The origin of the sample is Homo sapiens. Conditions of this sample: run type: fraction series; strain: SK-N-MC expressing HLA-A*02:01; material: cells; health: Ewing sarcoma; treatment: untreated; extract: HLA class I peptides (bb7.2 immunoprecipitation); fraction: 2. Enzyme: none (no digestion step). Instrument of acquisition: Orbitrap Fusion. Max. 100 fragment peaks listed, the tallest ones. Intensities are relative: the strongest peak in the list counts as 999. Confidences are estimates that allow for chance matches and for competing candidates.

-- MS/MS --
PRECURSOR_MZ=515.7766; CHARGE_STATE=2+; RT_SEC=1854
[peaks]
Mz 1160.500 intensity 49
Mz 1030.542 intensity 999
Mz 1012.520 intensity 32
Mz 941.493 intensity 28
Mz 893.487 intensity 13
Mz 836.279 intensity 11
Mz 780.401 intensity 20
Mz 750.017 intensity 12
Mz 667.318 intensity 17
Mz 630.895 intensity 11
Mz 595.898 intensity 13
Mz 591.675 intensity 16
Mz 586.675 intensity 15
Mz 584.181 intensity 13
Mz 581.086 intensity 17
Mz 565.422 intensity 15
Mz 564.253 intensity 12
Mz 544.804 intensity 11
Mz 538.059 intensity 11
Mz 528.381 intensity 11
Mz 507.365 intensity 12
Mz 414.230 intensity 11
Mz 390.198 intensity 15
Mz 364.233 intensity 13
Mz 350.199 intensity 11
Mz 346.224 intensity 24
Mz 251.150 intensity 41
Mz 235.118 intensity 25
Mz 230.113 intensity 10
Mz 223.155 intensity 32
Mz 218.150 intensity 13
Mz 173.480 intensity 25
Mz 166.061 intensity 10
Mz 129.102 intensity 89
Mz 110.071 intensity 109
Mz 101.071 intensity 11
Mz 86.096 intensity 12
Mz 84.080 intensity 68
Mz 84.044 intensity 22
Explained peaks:
  667.318 y6
  780.401 y7 +L
  893.487 y8 +L
  251.150 b2 +HL
  364.233 b3 +L
  350.199 b6(2+) +PHT
  414.230 b7(2+) +Q
  941.493 b8 +N
  346.224 b3-H2O
  223.155 a2
  1030.542 parent
  84.044 imm(Q-NH3)
  86.096 imm(L/I)
  101.071 imm(Q)
  110.071 imm(H)
Best match: HLLPHTQNA
How sure: 99%
Modified residues: none | Formula: C45H71N15O13 | Calculated mass: 1029.5356 Da | Error: +3.0 ppm | Share of listed intensity explained: 72% | Protein: E3 ubiquitin-protein ligase HUWE1 (HUWE1, Q7Z6Z7) | Residues: 2115-2123 | Taxon: Homo sapiens | Measured neutral mass: 1029.539 Da | Stretches of unproven order: P4-T6